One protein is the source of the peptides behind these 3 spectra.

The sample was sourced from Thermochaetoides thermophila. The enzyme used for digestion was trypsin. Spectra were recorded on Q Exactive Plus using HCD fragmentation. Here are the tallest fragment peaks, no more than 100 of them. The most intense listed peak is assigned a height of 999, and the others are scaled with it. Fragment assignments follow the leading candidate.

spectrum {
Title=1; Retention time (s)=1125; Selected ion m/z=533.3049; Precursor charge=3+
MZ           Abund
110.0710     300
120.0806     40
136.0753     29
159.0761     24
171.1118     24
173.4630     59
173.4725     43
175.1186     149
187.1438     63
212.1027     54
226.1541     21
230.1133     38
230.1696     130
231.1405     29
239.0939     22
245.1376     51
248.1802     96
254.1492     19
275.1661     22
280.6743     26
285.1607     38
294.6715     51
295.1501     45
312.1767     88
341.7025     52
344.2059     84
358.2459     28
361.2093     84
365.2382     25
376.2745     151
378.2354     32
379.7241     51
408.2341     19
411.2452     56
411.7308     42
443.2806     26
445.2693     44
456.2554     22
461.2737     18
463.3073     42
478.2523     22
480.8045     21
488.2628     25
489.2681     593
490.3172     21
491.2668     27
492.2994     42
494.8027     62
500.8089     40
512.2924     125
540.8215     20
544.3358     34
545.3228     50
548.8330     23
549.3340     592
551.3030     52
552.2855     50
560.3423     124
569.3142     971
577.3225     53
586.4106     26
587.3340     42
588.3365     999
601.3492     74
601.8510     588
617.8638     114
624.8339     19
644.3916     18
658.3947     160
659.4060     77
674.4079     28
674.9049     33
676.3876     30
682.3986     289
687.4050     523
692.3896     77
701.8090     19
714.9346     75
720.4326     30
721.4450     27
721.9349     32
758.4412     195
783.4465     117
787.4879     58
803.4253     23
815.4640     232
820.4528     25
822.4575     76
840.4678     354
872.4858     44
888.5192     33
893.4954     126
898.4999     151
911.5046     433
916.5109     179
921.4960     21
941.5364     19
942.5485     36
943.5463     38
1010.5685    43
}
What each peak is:
175.1186,y_1 +R
312.1767,y_2 +H
411.2452,y_3 +V
512.2924,y_4 +T
569.3142,y_5 +G
285.1607,y_5^2
682.3986,y_6 +I
341.7025,y_6^2
783.4465,y_7 +T
840.4678,y_8 +G
911.5046,y_9 +A
456.2554,y_9^2
1010.5685,y_10 +V
361.2093,b_1 +(tmt)-M
489.2681,b_2 +Q
588.3365,b_3 +V
687.4050,b_4 +V
758.4412,b_5 +A
815.4640,b_6 +G
916.5109,b_7 +T
295.1501,y_2-17
551.3030,y_5-18
552.2855,y_5-17
822.4575,y_8-18
411.7308,y_8-18^2
893.4954,y_9-18
898.4999,b_7-18
461.2737,a_2
560.3423,a_3
659.4060,a_4
888.5192,a_7
159.0761,internal-GT
171.1118,internal-VA
212.1027,internal-AGT-18
230.1133,internal-AGT
110.0710,imm H
230.1696,intact tag
First choice: (tmt)-MQVVAGTIGTVHR
Chance of being right: 0.99

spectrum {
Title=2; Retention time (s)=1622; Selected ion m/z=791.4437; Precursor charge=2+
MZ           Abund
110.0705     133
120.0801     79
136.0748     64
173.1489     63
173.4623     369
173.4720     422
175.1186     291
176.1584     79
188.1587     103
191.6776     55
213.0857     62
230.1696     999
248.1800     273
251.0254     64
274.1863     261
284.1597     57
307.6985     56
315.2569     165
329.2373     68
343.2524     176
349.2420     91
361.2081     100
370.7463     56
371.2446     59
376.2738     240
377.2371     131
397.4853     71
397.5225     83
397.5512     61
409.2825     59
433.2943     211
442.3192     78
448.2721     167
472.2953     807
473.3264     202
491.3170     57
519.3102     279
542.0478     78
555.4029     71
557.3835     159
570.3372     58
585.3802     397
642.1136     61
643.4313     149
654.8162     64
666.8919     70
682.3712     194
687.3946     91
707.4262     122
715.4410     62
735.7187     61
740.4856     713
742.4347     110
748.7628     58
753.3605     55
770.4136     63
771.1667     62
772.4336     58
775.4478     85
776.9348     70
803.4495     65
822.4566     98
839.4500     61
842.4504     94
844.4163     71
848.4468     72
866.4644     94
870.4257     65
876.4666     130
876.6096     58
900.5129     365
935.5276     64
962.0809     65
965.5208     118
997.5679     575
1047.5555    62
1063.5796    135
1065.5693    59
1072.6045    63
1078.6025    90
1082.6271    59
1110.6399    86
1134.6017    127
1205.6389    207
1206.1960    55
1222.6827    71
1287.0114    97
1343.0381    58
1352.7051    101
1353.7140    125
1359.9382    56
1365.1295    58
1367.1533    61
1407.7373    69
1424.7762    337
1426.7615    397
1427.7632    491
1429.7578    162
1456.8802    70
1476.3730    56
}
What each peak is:
175.1186,y_1 +R
274.1863,y_2 +V
803.4495,y_7
900.5129,y_8 +P
1063.5796,y_9 +Y
1134.6017,y_10 +A
1205.6389,y_11 +A
377.2371,b_1 +(tmt)-F
448.2721,b_2 +A
519.3102,b_3 +A
682.3712,b_4 +Y
866.4644,b_6 +PS
965.5208,b_7 +V
1078.6025,b_8 +I
1407.7373,b_11 +TEV
848.4468,b_6-18
349.2420,a_1
491.3170,a_3
120.0801,imm F
136.0748,imm Y
230.1696,intact tag
First choice: (tmt)-FAAYPSVITEVR
Chance of being right: 0.99

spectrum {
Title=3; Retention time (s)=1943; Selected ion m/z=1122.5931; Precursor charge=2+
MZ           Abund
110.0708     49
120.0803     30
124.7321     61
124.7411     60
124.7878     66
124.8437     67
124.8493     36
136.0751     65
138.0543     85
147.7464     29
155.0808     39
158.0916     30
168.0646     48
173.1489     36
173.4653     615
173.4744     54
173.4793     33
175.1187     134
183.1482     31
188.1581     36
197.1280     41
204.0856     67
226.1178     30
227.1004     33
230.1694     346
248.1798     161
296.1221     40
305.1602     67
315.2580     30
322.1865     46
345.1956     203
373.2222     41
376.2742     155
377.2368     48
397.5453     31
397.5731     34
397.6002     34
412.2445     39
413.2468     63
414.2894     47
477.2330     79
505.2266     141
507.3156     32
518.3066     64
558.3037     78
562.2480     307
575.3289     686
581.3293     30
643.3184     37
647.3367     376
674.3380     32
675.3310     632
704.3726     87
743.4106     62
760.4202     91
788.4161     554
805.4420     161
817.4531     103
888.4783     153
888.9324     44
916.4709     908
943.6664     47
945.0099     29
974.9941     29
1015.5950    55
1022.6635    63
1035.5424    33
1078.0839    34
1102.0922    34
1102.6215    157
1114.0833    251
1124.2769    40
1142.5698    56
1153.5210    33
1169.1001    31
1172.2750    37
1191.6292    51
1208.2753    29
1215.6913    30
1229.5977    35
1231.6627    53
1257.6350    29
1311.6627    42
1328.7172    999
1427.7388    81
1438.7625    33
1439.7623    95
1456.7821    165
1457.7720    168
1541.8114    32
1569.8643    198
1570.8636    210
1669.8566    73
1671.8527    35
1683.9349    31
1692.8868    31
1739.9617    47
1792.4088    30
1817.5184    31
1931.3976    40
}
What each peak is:
175.1187,y_1 +R
322.1865,y_2 +F
518.3066,y_4 +PV
575.3289,y_5 +G
704.3726,y_6 +E
817.4531,y_7 +L
1015.5950,y_9 +VV
1102.6215,y_10 +S
1231.6627,y_11 +E
1328.7172,y_12 +P
1456.7821,y_13 +Q
1569.8643,y_14 +L
1739.9617,y_16 +GI
345.1956,b_1 +(tmt)-D
505.2266,b_2 +C(cam)
562.2480,b_3 +G
675.3310,b_4 +I
788.4161,b_5 +L
916.4709,b_6 +Q
1142.5698,b_8 +PE
1229.5977,b_9 +S
1427.7388,b_11 +VV
1669.8566,b_13 +LE
158.0916,y_1-17
305.1602,y_2-17
558.3037,y_5-17
1438.7625,y_13-18
1439.7623,y_13-17
477.2330,a_2
647.3367,a_4
760.4202,a_5
888.4783,a_6
1114.0833,precursor-17^2
155.0808,internal-GP
197.1280,internal-PV
226.1178,internal-QP
227.1004,internal-PE
120.0803,imm F
230.1694,intact tag
1570.8636,y_14 M+1
First choice: (tmt)-DC(cam)GILQPESVVLEGPVFR
Chance of being right: 0.99

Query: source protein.
Calcium-transporting ATPase (CTHT_0042900, G0SAN4, Chaetomium thermophilum).

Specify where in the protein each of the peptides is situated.
MQVVAGTIGTVHR (592-604), DCGILQPESVVLEGPVFR (849-866), FAAYPSVITEVR (1206-1217).

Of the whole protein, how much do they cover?
43 of 1431 amino acid residues (3%).